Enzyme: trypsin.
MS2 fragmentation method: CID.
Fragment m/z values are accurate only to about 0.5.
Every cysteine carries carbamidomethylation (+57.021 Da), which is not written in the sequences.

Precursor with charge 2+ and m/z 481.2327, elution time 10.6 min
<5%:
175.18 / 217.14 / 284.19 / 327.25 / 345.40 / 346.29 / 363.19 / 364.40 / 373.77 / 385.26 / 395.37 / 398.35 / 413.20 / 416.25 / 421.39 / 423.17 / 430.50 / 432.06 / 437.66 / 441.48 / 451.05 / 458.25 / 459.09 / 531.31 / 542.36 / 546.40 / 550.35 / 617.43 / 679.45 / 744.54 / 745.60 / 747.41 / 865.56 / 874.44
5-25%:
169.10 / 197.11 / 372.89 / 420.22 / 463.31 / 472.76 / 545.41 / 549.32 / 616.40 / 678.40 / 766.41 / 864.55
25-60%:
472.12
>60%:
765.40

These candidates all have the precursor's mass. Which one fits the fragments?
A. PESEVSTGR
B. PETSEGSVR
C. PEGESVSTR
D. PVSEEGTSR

The answer is D. Matched b and y ions by option: 4 for A, 2 for B, 7 for C and 11 for D.

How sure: almost certain
Annotation:
a_2	169.10
b_2	197.11
b_3	284.19
y_3	363.19
b_4	413.20
y_4	420.22
y_4 13C	421.39
p-H2O^2	472.12
b_5	542.36
y_5	549.32
y_5 13C	550.35
y_6	678.40
y_6 13C	679.45
y_7-H2O	747.41
y_7	765.40
y_7 13C	766.41
y_8	864.55
y_8 13C	865.56